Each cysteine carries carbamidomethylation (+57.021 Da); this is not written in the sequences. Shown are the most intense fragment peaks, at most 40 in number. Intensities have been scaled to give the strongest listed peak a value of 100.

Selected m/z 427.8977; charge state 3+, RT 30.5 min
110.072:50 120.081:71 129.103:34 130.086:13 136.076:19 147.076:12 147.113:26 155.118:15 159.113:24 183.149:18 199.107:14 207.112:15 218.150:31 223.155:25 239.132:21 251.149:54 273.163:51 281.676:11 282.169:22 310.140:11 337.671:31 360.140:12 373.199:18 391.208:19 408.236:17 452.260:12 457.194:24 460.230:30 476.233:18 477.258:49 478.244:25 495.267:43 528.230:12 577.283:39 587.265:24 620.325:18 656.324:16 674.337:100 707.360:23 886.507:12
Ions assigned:
m/z 110.072: Imm-H
m/z 129.103: y1-H2O+
m/z 130.086: y1-NH3+
m/z 147.113: y1+
m/z 199.107: internal PT
m/z 218.150: y2+
m/z 223.155: a2+
m/z 239.132: b4-H2O++
m/z 251.149: b2+
m/z 337.671: y6++
m/z 360.140: internal TEE
m/z 391.208: b3-NH3+
m/z 408.236: b3+
m/z 457.194: internal PTEE
m/z 476.233: y4+
m/z 477.258: b4-H2O+
m/z 478.244: b4-NH3+
m/z 495.267: b4+
m/z 528.230: internal PTEEA
m/z 577.283: y5+
m/z 656.324: y6-H2O+
m/z 674.337: y6+
Peptide: HLR[+0.9840]SIPTEEAK (prob. 90%)
PTMs: citrullination on R3 | Monoisotopic mass: 1280.6725 Da | Cleavages seen: 8 of 10 | Neutral mass: 1280.671 Da | Stretches of unproven order: H1-L2

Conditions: Proteins were proteolysed with trypsin. Mass spectrometer Q Exactive, fragmentation HCD.